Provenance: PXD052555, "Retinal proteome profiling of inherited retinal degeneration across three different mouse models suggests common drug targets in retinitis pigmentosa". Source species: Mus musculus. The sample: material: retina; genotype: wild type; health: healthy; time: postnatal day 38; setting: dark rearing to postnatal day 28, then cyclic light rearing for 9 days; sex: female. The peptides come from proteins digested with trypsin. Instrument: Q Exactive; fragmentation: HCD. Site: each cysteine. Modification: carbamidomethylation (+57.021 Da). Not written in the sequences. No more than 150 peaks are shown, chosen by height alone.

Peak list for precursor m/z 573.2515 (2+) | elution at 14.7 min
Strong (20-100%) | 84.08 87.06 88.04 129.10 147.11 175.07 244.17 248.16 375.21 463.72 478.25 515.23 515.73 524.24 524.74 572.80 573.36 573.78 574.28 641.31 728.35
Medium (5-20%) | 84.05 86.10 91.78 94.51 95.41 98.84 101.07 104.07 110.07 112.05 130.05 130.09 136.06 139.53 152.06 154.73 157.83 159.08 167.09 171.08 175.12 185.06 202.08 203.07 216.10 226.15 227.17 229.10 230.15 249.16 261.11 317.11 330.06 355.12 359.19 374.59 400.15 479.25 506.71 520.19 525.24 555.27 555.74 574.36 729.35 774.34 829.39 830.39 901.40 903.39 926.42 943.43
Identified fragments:
ion	m/z
y1	147.11
y2	248.16
y4	478.25
y5	641.31
y6	728.35
y7	829.39
b2	203.07
b3	317.11
y1-H2O	129.10
y1-NH3	130.09
y2-H2O	230.15
y3-H2O	359.19
y8-NH3	926.42
b2-H2O	185.06
b4-H2O	400.15
a1	88.04
a2	175.07
imm. E-H2O	84.05
imm. K-NH3	84.08
imm. N	87.06
y2 isotope	249.16
y4 isotope	479.25
y6 isotope	729.35
y7 isotope	830.39
Best match: DSNTSYTETK (99%)
Mods: none | Backbone bonds with an ion: 7 of 9 | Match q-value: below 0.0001 | Source protein: Apoptotic chromatin condensation inducer in the nucleus (Acin1, Q9JIX8) | Position in protein: 663-672 | Taxon: Mus musculus | Precursor neutral mass: 1144.488 Da